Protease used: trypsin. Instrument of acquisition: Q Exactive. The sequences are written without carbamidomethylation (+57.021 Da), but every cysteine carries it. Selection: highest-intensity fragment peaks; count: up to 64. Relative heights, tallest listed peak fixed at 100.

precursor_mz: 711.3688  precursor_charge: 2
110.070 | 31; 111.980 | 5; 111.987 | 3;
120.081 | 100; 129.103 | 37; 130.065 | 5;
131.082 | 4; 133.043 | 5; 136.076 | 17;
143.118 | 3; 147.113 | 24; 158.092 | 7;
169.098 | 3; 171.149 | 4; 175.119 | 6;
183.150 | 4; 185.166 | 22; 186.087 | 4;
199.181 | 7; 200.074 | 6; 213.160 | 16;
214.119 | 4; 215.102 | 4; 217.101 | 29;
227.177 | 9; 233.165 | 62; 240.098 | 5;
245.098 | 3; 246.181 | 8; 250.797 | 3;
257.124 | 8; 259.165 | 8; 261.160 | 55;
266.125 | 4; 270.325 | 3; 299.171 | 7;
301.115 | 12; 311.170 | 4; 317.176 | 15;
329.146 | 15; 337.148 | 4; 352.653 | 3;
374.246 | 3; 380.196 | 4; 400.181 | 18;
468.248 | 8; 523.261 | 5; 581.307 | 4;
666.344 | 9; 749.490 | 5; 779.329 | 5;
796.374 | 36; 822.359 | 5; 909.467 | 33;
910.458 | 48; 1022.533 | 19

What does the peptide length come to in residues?
Residue count: 14.

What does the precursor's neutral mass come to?
Multiplying (m/z − 1.00728) by 2 gives a neutral mass of 1420.723 Da.

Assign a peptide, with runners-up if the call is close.
VDNAIIMAAGFGSR
Conf.: very strong, 98%

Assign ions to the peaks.
imm F (120.081), y1-NH3 (158.092), y1 (175.119), b2 (215.102), internal-NAI (299.171), internal-DNA (301.115), b3 (329.146), b4 (400.181), y5 (523.261), y8 (796.374), y9 (909.467), y10 (1022.533)

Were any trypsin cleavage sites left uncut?
Missed cleavages: none.